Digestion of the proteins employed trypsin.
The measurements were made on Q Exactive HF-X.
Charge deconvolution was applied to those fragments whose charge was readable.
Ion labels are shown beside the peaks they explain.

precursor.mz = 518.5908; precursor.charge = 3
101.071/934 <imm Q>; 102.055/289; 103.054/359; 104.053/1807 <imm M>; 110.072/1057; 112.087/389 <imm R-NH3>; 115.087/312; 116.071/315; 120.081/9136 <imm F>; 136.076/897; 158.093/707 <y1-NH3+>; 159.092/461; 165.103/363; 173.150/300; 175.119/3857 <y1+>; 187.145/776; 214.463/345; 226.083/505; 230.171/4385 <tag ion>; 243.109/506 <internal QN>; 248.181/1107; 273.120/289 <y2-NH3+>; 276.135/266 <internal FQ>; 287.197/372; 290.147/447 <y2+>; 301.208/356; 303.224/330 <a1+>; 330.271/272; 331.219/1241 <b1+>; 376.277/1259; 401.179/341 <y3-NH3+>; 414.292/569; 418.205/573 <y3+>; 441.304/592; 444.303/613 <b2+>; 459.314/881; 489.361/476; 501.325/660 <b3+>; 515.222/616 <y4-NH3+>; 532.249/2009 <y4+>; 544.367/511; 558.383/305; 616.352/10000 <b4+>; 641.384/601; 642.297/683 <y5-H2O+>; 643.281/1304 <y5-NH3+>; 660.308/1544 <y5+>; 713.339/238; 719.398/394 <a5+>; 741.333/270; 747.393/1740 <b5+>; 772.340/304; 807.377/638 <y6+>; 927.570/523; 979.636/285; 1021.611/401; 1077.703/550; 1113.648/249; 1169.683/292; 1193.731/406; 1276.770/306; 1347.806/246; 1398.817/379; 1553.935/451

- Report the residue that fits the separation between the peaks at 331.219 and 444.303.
  The two peaks differ by 113.084; this matches leucine or isoleucine (L/I), residue mass 113.084.

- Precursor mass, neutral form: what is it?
  That works out to 1552.751 Da: (m/z − 1.00728) × 3.

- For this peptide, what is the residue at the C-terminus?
  That is arginine (R).

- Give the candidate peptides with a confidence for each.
  [TMT6plex]-TIGDMFQNQDR
Confidence: almost certain, 99%

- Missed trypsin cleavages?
  Count: 0.

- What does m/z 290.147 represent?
  The peak at m/z 290.147 is assigned to y2+, which represents the last 2 residues (DR), charge 1+.